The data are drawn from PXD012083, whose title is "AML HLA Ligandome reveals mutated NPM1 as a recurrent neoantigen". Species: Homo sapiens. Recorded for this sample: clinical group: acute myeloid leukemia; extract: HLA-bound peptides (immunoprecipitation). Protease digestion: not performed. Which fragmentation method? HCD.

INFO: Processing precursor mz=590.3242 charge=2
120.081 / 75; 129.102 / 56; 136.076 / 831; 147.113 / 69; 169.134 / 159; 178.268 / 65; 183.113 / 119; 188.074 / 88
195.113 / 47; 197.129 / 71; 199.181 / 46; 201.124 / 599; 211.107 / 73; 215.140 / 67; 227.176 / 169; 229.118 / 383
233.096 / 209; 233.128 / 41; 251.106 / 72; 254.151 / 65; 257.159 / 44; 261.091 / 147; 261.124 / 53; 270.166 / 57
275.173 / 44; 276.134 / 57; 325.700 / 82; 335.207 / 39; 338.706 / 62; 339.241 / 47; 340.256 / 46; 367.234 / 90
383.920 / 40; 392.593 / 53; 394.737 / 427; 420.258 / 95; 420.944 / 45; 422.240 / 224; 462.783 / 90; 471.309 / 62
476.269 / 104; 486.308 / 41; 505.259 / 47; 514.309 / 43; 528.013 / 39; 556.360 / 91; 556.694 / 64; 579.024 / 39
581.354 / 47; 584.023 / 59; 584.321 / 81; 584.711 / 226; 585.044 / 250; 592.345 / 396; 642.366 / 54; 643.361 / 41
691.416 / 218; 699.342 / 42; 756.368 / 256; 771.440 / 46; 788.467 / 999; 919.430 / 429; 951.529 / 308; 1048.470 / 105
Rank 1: EVYPVGIFQK (very strong, 99%)
Mods: none
Precursor mass error: +0.2 ppm
Explained intensity: 59%
Backbone bonds with an ion: 7 of 9
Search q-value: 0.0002
Species: Homo sapiens
Neutral mass: 1178.634 Da
Residues the ladder does not order: E1-V2, G6-I7
Marked peaks: [(147.113, "y1"), (275.173, "y2"), (422.240, "y3"), (592.345, "y5"), (691.416, "y6"), (788.467, "y7"), (394.737, "y7 2+"), (951.529, "y8"), (476.269, "y8 2+"), (229.118, "b2"), (129.102, "y1-H2O"), (257.159, "y2-H2O"), (771.440, "y7-NH3"), (211.107, "b2-H2O"), (201.124, "a2"), (169.134, "int(PV-CO)"), (197.129, "int(PV)"), (233.128, "int(YP-CO)"), (254.151, "int(PVG)"), (261.124, "int(YP)"), (276.134, "int(FQ)"), (367.234, "int(PVGI)"), (120.081, "F immonium"), (136.076, "Y immonium")]